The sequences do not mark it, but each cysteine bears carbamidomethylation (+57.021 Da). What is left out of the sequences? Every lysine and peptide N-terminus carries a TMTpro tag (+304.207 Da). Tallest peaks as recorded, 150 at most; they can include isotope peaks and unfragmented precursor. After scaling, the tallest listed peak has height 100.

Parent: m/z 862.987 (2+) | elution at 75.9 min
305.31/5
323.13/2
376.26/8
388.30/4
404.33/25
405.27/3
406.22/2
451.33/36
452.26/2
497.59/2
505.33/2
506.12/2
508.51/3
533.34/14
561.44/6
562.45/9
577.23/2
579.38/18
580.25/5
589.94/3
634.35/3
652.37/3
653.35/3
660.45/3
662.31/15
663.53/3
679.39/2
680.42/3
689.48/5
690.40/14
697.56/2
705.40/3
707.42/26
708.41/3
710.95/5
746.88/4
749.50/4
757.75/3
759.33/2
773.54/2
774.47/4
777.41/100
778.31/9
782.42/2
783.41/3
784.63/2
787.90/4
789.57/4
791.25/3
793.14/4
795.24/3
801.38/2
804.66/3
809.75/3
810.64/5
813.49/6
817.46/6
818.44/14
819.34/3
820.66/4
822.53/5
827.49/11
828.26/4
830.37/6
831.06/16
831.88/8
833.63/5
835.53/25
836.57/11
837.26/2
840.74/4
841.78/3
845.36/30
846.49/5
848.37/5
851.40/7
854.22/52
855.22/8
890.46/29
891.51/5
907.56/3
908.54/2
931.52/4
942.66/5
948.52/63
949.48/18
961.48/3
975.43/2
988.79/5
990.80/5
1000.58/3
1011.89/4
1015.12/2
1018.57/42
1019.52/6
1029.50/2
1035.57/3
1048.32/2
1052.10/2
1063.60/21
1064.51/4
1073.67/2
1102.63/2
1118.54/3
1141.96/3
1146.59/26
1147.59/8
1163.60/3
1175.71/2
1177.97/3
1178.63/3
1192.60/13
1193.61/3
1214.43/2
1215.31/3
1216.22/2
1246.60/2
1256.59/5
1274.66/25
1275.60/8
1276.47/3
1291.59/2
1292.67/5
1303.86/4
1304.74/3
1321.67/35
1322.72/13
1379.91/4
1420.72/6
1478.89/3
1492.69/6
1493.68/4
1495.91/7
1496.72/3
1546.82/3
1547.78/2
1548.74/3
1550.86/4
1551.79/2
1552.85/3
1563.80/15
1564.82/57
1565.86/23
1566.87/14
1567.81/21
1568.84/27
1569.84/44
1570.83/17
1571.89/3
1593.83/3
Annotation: 451.33 is y1; 579.38 is y2; 707.42 is y3; 835.53 is y4; 948.52 is y5; 1063.60 is y6; 1192.60 is y7; 1321.67 is y8; 404.33 is b1; 533.34 is b2; 662.31 is b3; 777.41 is b4; 890.46 is b5; 1018.57 is b6; 1146.59 is b7; 1274.66 is b8; 690.40 is y3-NH3; 818.44 is y4-NH3; 931.52 is y5-NH3; 1000.58 is b6-H2O; 1256.59 is b8-H2O; 376.26 is a1; 505.33 is a2; 634.35 is a3; 854.22 is precursor-H2O²⁺; 405.27 is b1+i; 452.26 is y1+i; 580.25 is y2+i; 708.41 is y3+i; 778.31 is b4+i; 819.34 is y4-NH3+i; 836.57 is y4+i; 891.51 is b5+i; 949.48 is y5+i; 1019.52 is b6+i; 1064.51 is y6+i; 1147.59 is b7+i; 1193.61 is y7+i; 1275.60 is b8+i; 1322.72 is y8+i
Putative peptide: VEEDIQQQK
Estimated confidence: firm
Backbone bonds with an ion: 8 of 8
From protein: Desmoplakin (DSP, P15924)
Location: 1426-1434
Species: Homo sapiens
Neutral mass: 1723.959 Da
Order not shown by the fragments: none

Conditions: Species of origin: Homo sapiens. Conditions of this sample: strain: HEK293; material: streptavidin pulldown of cell lysate; extract: biotinylated proteins (BASU proximity labelling, streptavidin enrichment); mixed conditions: ZIKV sfRNA-BoxB or control RNA motif, Zika virus or mock infection. The protease here was trypsin. The peptide ions were fragmented by CID; the mass spectrometer was Q Exactive HF. MS2 resolution: low (0.5 m/z tolerance).